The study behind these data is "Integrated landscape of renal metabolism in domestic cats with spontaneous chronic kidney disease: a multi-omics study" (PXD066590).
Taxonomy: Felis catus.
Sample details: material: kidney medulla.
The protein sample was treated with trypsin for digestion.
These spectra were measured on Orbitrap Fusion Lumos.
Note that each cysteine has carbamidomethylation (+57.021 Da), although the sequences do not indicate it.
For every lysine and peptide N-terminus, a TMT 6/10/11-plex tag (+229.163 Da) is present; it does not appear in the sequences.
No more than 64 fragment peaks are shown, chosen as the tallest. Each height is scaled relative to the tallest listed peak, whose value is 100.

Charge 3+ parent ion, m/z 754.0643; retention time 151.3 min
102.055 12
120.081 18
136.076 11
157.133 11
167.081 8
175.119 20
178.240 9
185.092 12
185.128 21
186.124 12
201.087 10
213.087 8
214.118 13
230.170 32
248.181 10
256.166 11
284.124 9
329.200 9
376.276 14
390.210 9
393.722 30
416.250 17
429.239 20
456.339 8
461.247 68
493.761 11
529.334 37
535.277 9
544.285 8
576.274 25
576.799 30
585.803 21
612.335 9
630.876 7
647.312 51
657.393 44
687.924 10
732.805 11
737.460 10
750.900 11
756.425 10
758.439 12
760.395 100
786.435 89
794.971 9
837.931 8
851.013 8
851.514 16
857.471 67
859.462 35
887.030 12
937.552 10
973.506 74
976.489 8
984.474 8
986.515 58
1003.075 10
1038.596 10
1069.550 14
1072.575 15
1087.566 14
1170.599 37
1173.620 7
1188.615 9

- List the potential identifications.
  #1 WIQEAETTVNVLADASQR [very high, 99%]

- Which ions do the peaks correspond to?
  {"102.055": "immonium E", "157.133": "internal LA-CO", "175.119": "y1", "185.128": "internal LA", "186.124": "internal VN-CO", "201.087": "internal EA", "214.118": "internal VN", "230.170": "cleaved tag", "390.210": "y3", "416.250": "b1", "461.247": "y4", "529.334": "b2", "576.274": "y5", "647.312": "y6", "657.393": "b3", "758.439": "a4", "760.395": "y7", "786.435": "b4", "857.471": "b5", "859.462": "y8", "973.506": "y9", "986.515": "b6", "1069.550": "b7-H2O", "1072.575": "y10", "1087.566": "b7", "1170.599": "b8-H2O", "1173.620": "y11", "1188.615": "b8"}

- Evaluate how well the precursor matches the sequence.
  The calculated m/z is 754.0639, so the error is +0.6 ppm.

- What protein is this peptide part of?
  Utrophin (UTRN, A0ABI7X2K6), residues 2462 to 2479.

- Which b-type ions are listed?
  b1, b2, b3, b4, b5, b6, b7 and b8.

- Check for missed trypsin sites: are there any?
  None were missed.